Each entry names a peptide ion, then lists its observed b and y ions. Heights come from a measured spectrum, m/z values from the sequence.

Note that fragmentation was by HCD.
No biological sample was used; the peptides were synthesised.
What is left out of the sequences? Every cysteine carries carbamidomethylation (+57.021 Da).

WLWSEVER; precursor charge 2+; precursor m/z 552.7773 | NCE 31
    175.119=23 (y1+)
    266.640=1 (y4++)
    300.171=29 (b2+)
    304.162=5 (y2+)
    310.156=8 (y5++)
    403.230=11 (y3+)
    486.250=4 (b3+)
    532.273=9 (y4+)
    573.282=3 (b4+)
    619.305=49 (y5+)
    801.393=1 (b6+)
    805.384=100 (y6+)
    918.468=22 (y7+)
    930.436=1 (b7+)

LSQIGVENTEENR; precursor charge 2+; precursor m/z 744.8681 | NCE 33
    175.119=16 (y1+)
    201.123=15 (b2+)
    289.162=8 (y2+)
    329.182=21 (b3+)
    418.204=6 (y3+)
    442.266=3 (b4+)
    499.287=3 (b5+)
    547.247=4 (y4+)
    648.295=8 (y5+)
    727.398=5 (b7+)
    762.338=17 (y6+)
    891.380=33 (y7+)
    990.449=16 (y8+)
    1047.470=100 (y9+)
    1160.554=34 (y10+)
    1288.613=4 (y11+)
    1375.645=2 (y12+)

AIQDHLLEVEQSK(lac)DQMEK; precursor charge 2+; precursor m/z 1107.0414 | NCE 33
    147.113=20 (y1+)
    185.128=9 (b2+)
    276.155=22 (y2+)
    313.187=7 (b3+)
    407.196=27 (y3+)
    428.214=8 (b4+)
    535.254=32 (y4+)
    565.273=83 (b5+)
    650.281=39 (y5+)
    678.357=100 (b6+)
    791.441=42 (b7+)
    850.398=15 (y6+)
    920.484=65 (b8+)
    937.430=38 (y7+)
    1019.552=37 (b9+)
    1065.488=24 (y8+)
    1148.595=26 (b10+)
    1194.531=32 (y9+)
    1276.653=14 (b11+)
    1293.599=41 (y10+)
    1363.685=13 (b12+)
    1422.642=38 (y11+)
    1535.726=51 (y12+)
    1648.810=24 (y13+)
    1678.828=18 (b14+)
    1785.869=6 (y14+)
    1900.896=6 (y15+)

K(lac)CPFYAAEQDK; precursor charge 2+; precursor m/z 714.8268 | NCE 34
    147.113=9 (y1+)
    262.140=7 (y2+)
    390.198=9 (y3+)
    519.241=13 (y4+)
    534.753=6 (y9++)
    590.278=23 (y5+)
    661.315=23 (y6+)
    824.378=33 (y7+)
    971.447=14 (y8+)
    1068.500=100 (y9+)

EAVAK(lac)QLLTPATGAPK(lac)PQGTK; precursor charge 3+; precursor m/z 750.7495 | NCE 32
    147.113=26 (y1+)
    201.087=16 (b2+)
    248.160=1 (y2+)
    265.650=1 (y5++)
    305.182=4 (y3+)
    350.187=12 (b6++)
    371.193=27 (b4+)
    406.729=5 (b7++)
    414.235=41 (y7++)
    463.271=3 (b8++)
    530.293=90 (y5+)
    564.306=8 (y11++)
    571.309=4 (b5+)
    612.833=17 (y12++)
    648.364=1 (b12++)
    699.367=23 (b6+)
    730.409=9 (y6+)
    812.451=8 (b7+)
    827.462=100 (y7+)
    925.535=11 (b8+)
    955.521=15 (y9+)
    1026.583=2 (b9+)
    1056.568=9 (y10+)
    1127.605=16 (y11+)
    1224.658=20 (y12+)
    1325.706=6 (y13+)

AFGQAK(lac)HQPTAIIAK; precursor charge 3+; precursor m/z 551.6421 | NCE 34
    147.113=54 (y1+)
    218.150=64 (y2+)
    219.113=44 (b2+)
    276.134=5 (b3+)
    331.234=37 (y3+)
    338.177=48 (b6++)
    357.231=7 (y7++)
    404.193=3 (b4+)
    444.318=12 (y4+)
    489.790=18 (y9++)
    515.355=9 (y5+)
    569.786=7 (b10++)
    589.848=18 (y10++)
    605.304=4 (b11++)
    616.403=6 (y6+)
    625.367=21 (y11++)
    689.396=5 (y12++)
    713.456=87 (y7+)
    717.907=100 (y13++)
    791.441=10 (y14++)
    841.514=19 (y8+)
    940.464=3 (b8+)
    978.573=38 (y9+)
    1138.564=3 (b10+)
    1178.689=6 (y10+)
    1249.726=8 (y11+)

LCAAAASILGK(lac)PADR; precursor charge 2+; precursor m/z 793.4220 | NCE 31
    175.119=42 (y1+)
    290.146=5 (y2+)
    361.183=3 (y3+)
    416.196=1 (b4+)
    458.236=89 (y4+)
    550.309=1 (y10++)
    658.352=15 (y5+)
    706.366=1 (b14++)
    715.373=100 (y6+)
    758.387=1 (b8+)
    828.457=73 (y7+)
    928.492=4 (b10+)
    941.541=30 (y8+)
    1028.573=64 (y9+)
    1099.611=62 (y10+)
    1128.608=1 (b11+)
    1170.648=42 (y11+)
    1225.661=1 (b12+)
    1241.685=26 (y12+)
    1312.722=38 (y13+)
    1472.753=1 (y14+)